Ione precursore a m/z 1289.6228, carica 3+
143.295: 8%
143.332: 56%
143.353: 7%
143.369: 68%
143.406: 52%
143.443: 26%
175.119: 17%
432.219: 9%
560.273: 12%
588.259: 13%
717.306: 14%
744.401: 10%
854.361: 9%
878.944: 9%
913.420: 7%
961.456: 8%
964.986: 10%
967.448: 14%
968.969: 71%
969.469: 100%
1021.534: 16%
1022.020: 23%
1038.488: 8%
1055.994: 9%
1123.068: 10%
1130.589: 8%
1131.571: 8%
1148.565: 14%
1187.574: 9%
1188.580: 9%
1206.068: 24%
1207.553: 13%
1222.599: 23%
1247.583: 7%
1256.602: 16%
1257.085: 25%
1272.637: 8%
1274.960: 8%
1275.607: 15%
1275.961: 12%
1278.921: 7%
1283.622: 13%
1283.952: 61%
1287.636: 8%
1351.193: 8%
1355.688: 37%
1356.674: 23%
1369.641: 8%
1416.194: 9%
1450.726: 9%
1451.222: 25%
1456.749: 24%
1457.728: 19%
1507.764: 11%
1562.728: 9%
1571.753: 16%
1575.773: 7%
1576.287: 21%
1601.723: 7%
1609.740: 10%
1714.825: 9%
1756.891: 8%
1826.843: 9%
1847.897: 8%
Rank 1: MATHFEHLAEQAKESDITAGKDTPQGSIEALQAGER
Confidence: 0.90
Lower-ranked matches: none
Modifications: none; Molecular formula: C163H260N48O59S; Mass error: -1.9 ppm; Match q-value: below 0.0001
Assigned peaks: 1283.952 = parent-NH3+++, 1355.688 = y_13, 1451.222 = y_28++ M+1, 1456.749 = y_14, 1206.068 = b_22++, 1576.287 = y_30++ M+1, 175.119 = y_1, 1571.753 = y_15, 1256.602 = b_23++, 1021.534 = y_20++, 717.306 = b_6, 1148.565 = b_21++, 967.448 = b_8, 1283.622 = parent-H2O+++, 588.259 = b_5, 560.273 = y_5, 744.401 = y_7, 964.986 = y_19++, 1188.580 = y_33+++, 1055.994 = b_19++, 854.361 = b_7, 432.219 = y_4, 878.944 = y_17++, 1450.726 = y_28++, 1756.891 = y_17, 1130.589 = y_11, 1038.488 = b_9, 961.456 = b_17-NH3++, 913.420 = b_16++, 1247.583 = b_23-H2O++, 1575.773 = y_30++

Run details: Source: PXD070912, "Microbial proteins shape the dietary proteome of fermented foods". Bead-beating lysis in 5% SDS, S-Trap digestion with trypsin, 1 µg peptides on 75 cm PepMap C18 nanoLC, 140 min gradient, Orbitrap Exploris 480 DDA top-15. Experimental condition: material: tempeh; extract: SDS lysate, S-Trap tryptic peptides. Protease used: trypsin. The peptide ions were fragmented by HCD; the mass spectrometer was Orbitrap Exploris 480.